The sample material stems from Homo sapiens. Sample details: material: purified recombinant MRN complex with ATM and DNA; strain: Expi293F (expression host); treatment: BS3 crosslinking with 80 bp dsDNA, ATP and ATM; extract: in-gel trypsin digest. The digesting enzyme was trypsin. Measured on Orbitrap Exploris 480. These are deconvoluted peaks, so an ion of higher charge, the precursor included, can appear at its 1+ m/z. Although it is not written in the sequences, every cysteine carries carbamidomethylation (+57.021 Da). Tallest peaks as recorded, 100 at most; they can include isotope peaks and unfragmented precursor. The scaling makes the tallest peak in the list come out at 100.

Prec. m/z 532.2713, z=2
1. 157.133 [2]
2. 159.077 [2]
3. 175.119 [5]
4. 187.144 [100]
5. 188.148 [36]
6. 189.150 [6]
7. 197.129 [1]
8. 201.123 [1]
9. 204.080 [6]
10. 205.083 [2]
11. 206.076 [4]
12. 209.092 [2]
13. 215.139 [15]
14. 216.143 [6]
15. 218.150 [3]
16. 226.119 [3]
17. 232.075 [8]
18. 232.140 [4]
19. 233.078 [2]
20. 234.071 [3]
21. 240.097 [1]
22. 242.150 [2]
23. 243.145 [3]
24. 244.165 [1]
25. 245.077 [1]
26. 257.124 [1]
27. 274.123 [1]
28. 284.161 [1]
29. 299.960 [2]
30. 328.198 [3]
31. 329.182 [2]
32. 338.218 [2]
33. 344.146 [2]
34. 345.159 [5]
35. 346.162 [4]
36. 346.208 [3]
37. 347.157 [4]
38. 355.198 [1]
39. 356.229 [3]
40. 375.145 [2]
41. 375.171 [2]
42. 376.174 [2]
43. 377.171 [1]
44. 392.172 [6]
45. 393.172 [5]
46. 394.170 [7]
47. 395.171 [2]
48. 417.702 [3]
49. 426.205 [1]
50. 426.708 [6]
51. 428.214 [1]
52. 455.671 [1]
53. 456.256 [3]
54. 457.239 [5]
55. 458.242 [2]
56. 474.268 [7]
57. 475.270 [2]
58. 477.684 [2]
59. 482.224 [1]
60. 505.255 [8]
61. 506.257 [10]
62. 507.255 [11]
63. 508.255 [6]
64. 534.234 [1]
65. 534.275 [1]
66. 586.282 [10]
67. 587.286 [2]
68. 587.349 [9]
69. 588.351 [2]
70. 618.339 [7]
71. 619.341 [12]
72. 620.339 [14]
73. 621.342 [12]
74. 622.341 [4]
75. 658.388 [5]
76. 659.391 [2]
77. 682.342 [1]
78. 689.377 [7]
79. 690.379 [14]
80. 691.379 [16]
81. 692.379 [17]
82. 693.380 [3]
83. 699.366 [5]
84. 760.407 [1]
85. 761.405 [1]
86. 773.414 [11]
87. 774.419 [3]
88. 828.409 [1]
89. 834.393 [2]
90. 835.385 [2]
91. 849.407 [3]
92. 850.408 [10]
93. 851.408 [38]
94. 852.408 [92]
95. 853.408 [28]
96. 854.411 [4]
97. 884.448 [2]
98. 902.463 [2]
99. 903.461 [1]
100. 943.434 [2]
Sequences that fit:
* TICALICGR (90%)
Modifications: only the fixed ones; Calculated monoisotopic mass: 1062.5314 Da; Mass error: -3.2 ppm; Explained intensity: 25%; Cleavages seen: 7 of 8; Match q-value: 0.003; Species: Homo sapiens; Order not fixed by the main ion series: T1-I2
Ions assigned:
mz,ion
175.12,y1
187.14,a2
197.13,b2-H2O
215.14,b2
216.14,b2 13C
232.14,y2
345.16,int(ICA)
375.15,y3-NH3
375.17,b3
392.17,y3
458.24,int(ICAL)
505.26,y4
618.34,y5
689.38,y6
849.41,y7